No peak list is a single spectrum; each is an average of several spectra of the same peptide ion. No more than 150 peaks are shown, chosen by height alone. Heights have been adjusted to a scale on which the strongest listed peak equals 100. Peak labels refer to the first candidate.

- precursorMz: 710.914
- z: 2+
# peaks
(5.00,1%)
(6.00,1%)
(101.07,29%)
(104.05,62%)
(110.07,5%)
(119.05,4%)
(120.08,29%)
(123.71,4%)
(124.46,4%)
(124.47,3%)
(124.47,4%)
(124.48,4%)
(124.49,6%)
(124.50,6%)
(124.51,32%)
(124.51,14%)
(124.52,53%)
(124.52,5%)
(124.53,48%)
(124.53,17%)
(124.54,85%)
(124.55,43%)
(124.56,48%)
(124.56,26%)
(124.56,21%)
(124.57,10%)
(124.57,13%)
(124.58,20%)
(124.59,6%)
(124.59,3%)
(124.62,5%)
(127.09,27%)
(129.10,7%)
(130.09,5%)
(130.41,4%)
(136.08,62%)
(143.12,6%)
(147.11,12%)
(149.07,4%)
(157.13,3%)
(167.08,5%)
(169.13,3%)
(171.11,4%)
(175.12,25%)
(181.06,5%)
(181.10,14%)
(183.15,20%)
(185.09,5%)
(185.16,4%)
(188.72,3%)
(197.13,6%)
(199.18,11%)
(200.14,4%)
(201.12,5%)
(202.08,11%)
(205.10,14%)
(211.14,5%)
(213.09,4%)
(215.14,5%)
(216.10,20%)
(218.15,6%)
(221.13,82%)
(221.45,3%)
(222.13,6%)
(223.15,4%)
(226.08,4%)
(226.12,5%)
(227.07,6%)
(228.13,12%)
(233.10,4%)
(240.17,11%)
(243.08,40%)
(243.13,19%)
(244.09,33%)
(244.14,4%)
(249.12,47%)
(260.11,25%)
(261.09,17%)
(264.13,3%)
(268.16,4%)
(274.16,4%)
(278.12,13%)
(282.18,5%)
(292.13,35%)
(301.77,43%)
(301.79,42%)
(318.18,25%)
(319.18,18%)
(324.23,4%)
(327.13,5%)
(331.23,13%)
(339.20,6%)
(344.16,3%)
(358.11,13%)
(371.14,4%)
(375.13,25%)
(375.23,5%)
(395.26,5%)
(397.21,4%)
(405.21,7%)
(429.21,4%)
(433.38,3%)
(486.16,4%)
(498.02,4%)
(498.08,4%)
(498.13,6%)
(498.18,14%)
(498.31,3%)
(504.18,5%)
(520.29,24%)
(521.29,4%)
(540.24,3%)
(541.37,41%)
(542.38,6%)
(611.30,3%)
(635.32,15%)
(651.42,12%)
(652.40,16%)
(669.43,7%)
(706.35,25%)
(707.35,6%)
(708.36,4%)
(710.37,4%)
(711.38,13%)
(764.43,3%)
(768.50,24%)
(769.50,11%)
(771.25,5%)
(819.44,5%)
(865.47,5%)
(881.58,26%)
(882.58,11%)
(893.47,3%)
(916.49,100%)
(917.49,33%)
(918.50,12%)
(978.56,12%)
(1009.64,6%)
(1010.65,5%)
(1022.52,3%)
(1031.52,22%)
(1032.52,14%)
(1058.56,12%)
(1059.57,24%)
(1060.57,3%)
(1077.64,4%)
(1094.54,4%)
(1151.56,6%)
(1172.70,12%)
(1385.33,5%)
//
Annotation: 147.11: y1 +K, 218.15: y2 +A, 331.23: y3 +L, 541.37: y5 +PL, 669.43: y6 +Q, 768.50: y7 +V, 881.58: y8 +L, 1009.64: y9 +Q, 1172.70: y10 +Y, 249.12: b2 +TF, 540.24: b4 +YQ, 129.10: y1-H2O, 130.09: y1-NH3, 200.14: y2-H2O, 201.12: y2-NH3, 652.40: y6-NH3, 635.32: b5-H2O, 221.13: a2, 324.23: internal PLL, 339.20: internal QPL, 395.26: internal PLLA, 405.21: internal YQL, 101.07: Imm-Q, 120.08: Imm-F, 136.08: Imm-Y, 222.13: a2 isotope, 542.38: y5 isotope, 769.50: y7 isotope, 882.58: y8 isotope, 1010.65: y9 isotope
Candidates, best first:
#1 TFYQLVQPLLAK [0.99]
Mods: none | Matched intensity: 24% | Bonds covered: 9 of 11 | Protein match: Molybdopterin molybdenumtransferase (moeA, P12281) | Organism: Escherichia coli | Order not fixed by the main ion series: T1-F2, P8-L9

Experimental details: The sample comes from Escherichia coli. The method of fragmentation was HCD.